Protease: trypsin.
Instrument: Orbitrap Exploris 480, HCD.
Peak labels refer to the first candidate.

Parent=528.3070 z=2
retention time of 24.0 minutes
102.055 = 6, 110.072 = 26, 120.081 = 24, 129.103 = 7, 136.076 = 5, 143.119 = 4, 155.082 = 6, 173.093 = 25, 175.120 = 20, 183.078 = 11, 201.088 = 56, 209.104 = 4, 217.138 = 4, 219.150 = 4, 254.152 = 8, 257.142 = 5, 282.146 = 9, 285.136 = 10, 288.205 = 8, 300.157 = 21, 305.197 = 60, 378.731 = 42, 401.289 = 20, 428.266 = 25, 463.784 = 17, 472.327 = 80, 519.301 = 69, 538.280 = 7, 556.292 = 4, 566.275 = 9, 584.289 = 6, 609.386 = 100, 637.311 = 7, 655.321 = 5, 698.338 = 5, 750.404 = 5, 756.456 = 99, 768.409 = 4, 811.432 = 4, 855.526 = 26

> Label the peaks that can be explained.
175.120 (y1 +R), 288.205 (y2 +L), 401.289 (y3 +I), 472.327 (y4 +A), 609.386 (y5 +H), 305.197 (y5++), 756.456 (y6 +F), 378.731 (y6++), 855.526 (y7 +V), 428.266 (y7++), 463.784 (y8++ +A), 201.088 (b2 +EA), 300.157 (b3 +V), 584.289 (b5 +FH), 655.321 (b6 +A), 768.409 (b7 +I), 183.078 (b2-H2O), 282.146 (b3-H2O), 566.275 (b5-H2O), 637.311 (b6-H2O), 750.404 (b7-H2O), 102.055 (a1), 173.093 (a2), 556.292 (a5), 519.301 (precursor-H2O++), 209.104 (int(HA)), 257.142 (int(FH-CO)), 285.136 (int(FH)), 110.072 (H immonium), 120.081 (F immonium)

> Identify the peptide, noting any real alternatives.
{"EAVFHAILR": "99%"}

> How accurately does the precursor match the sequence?
Taking 528.3035 as the calculated m/z, the error equals +6.7 ppm.

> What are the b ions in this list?
b2, b3, b5, b6 and b7.

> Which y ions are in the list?
y1, y2, y3, y4, y5, y6, y7 and y8.